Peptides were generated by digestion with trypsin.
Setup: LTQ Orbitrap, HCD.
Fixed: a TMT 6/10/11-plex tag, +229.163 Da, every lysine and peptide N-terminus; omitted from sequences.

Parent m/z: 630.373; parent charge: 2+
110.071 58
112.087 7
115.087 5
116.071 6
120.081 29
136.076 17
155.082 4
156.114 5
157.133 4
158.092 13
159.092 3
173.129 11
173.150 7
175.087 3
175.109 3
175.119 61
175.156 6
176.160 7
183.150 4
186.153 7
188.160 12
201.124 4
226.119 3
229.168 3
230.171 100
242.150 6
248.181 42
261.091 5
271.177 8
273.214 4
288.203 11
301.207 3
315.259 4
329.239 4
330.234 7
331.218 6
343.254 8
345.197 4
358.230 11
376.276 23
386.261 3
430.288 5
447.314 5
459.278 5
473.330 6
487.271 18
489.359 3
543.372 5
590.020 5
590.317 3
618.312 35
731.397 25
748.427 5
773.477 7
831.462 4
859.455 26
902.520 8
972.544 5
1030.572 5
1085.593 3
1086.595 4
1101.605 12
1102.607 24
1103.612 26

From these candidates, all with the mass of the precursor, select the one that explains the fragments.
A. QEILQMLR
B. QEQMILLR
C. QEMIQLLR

C, sequence QEMIQLLR.

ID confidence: 99%
Peak identities: 175.119 is y(1)+; 288.203 is y(2)+; 773.477 is y(6)+; 902.520 is y(7)+; 358.230 is b(1)+; 487.271 is b(2)+; 618.312 is b(3)+; 731.397 is b(4)+; 859.455 is b(5)+; 972.544 is b(6)+; 158.092 is y(1)-NH3+; 271.177 is y(2)-NH3+; 330.234 is a(1)+; 459.278 is a(2)+; 590.317 is a(3)+; 831.462 is a(5)+; 112.087 is imm(R-NH3); 230.171 is whole tag